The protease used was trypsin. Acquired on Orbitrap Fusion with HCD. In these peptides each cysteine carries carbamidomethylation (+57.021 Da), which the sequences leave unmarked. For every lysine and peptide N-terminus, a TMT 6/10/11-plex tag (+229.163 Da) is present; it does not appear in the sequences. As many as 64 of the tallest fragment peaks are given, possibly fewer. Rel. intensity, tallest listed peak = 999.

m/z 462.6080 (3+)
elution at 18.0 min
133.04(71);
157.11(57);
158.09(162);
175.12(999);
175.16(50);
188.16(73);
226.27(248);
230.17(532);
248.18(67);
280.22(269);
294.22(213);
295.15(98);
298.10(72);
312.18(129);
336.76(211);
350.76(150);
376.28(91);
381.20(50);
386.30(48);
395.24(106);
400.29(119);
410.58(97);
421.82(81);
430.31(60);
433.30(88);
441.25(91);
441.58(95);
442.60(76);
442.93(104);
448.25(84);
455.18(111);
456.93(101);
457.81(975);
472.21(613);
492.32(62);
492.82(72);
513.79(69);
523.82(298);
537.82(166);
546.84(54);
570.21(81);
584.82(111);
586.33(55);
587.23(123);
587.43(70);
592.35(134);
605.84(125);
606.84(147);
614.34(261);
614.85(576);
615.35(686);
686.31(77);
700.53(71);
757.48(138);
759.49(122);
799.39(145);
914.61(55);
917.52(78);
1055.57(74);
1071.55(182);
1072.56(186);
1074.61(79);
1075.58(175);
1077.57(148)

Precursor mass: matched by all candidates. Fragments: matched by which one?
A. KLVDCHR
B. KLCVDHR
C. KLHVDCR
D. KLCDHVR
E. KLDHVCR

Option A, KLVDCHR. The number of matched b and y ions is 13 for A, 8 for B, 6 for C, 6 for D and 6 for E.

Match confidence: 0.99
Ions assigned: 175.12 y1 | 457.81 b4++ | 472.21 y3 | 230.17 tag ion | 294.22 b1++ | 537.82 b5++ | 158.09 y1-NH3 | 350.76 b2++ | 799.39 y6 | 312.18 y2 | 587.23 y4 | 400.29 b3++ | 455.18 y3-NH3 | 456.93 precursor-NH3+++ | 295.15 y2-NH3 | 570.21 y4-NH3 | 686.31 y5 | 133.04 immonium C(cam) | 587.43 b1 | 157.11 y1-H2O | 914.61 b4